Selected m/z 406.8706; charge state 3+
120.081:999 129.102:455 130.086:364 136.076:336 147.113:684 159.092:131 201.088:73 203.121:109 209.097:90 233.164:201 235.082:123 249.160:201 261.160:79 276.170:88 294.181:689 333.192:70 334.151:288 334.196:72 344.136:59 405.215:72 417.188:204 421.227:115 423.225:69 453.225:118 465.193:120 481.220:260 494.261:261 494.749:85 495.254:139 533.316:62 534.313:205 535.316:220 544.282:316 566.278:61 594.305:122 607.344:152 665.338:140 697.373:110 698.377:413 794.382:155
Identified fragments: {"imm F": 120.081, "y1-H2O": 129.102, "y1-NH3": 130.086, "y1": 147.113, "internal AE": 201.088, "a2": 203.121, "internal FI-CO": 233.164, "internal N(-nh3)H": 235.082, "internal FI": 261.160, "y2-H2O": 276.170, "y2": 294.181, "internal VN(-nh3)H": 334.151, "y3-H2O": 405.215, "y3": 423.225, "b4": 465.193, "internal VN(-nh3)HF": 481.220, "y4": 494.261, "y8^2+": 494.749, "y9^2+": 544.282, "y5": 607.344}
Possible identities:
  MVN(-nh3)HFIAEFK - likely, 75%
  another sequence or form - unlikely, 25%
Precursor neutral mass: 1217.590 Da

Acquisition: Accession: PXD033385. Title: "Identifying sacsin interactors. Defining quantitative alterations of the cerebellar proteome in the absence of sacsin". The study covers Homo sapiens and Mus musculus. Conditions of this sample: strain: C57BL/6; material: cerebellum; genotype: wild type; extract: whole tissue lysate (8 M urea); method: Orbitrap Exploris 480. Proteins were subjected to digestion with trypsin. Fragmentation = HCD.